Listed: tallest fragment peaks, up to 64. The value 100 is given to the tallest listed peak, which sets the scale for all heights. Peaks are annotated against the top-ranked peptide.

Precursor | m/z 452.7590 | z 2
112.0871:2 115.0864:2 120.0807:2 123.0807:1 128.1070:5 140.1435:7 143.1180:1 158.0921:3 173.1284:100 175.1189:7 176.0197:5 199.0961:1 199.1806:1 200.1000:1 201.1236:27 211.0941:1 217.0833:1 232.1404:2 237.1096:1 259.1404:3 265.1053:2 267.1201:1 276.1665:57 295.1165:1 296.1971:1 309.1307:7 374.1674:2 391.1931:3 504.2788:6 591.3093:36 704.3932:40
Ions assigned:
  175.1189 y1 +R
  276.1665 y2 +T
  391.1931 y3 +D
  504.2788 y4 +L
  591.3093 y5 +S
  704.3932 y6 +I
  201.1236 b2 +SI
  158.0921 y1-NH3
  259.1404 y2-NH3
  374.1674 y3-NH3
  296.1971 b3-H2O
  173.1284 a2
  217.0833 internal DT
  112.0871 imm. R-NH3
Peptide candidates: {"SIISLDTR": 0.99}
Modifications: none
Formula: C38H69N11O14
Mass error: +1.0 ppm
Share of listed intensity explained: 87%
Cleavages seen: 6 of 7
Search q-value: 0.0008
Species: Synechococcus elongatus

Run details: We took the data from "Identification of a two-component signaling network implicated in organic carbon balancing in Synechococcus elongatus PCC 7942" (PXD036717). The sample material stems from Synechococcus elongatus PCC 7942 = FACHB-805. The sample: strain: PCC 7942; material: cells; genotype: sucrose export strain (CscB-SPS); extract: streptavidin-enriched biotinylated proteins; comparison: ManS-APEX2 bait versus parent strain without fusion. Proteolysis: trypsin. The instrument in this experiment was Q Exactive. The peak lists were processed by MaxQuant, which moves fragments of known charge to their 1+ m/z.